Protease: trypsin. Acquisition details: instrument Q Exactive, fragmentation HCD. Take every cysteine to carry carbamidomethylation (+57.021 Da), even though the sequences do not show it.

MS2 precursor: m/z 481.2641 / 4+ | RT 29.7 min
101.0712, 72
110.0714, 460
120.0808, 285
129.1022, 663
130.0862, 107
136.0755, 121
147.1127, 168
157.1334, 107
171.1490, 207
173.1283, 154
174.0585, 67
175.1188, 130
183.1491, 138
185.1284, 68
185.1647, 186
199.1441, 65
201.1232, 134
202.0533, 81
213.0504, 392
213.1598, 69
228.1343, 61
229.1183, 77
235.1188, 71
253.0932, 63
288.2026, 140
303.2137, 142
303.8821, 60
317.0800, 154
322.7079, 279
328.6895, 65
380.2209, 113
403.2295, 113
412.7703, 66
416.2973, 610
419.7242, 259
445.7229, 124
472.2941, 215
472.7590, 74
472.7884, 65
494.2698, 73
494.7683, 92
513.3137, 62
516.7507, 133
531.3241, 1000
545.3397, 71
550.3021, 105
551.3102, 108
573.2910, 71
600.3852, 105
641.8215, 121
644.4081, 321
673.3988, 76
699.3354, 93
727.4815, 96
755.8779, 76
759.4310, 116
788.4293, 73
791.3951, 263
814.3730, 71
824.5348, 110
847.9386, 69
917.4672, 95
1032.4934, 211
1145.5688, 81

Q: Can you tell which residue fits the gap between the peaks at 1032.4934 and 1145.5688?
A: Peak-to-peak difference 113.0754; matches leucine or isoleucine (L/I), residue mass 113.0841.

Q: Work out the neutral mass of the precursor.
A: 1921.027 Da, calculated as (m/z − 1.00728) × 4.

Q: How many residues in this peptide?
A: Length: 16 residues.

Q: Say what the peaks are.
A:
147.1127	y1
545.3397	y4
673.3988	y5
788.4293	y6
917.4672	y7
1032.4934	y8
516.7507	y8(2+)
1145.5688	y9
573.2910	y9(2+)
641.8215	y10(2+)
699.3354	y11(2+)
755.8779	y12(2+)
791.3951	y13(2+)
847.9386	y14(2+)
129.1022	y1-18
130.0862	y1-17
328.6895	y5-17(2+)
101.0712	imm. Q
110.0714	imm. H

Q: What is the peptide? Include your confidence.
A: KVLAIDHLN[+0.9840]EDQLREK 0.98

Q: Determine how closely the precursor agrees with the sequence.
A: The calculated m/z comes out at 481.2640, for an error of +0.2 ppm.

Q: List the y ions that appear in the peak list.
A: y1, y4, y5, y6, y7, y8, y9, y10, y11, y12, y13 and y14.

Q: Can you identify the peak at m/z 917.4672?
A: Peak m/z 917.4672 -> y7: the last 7 residues (EDQLREK), charge 1+.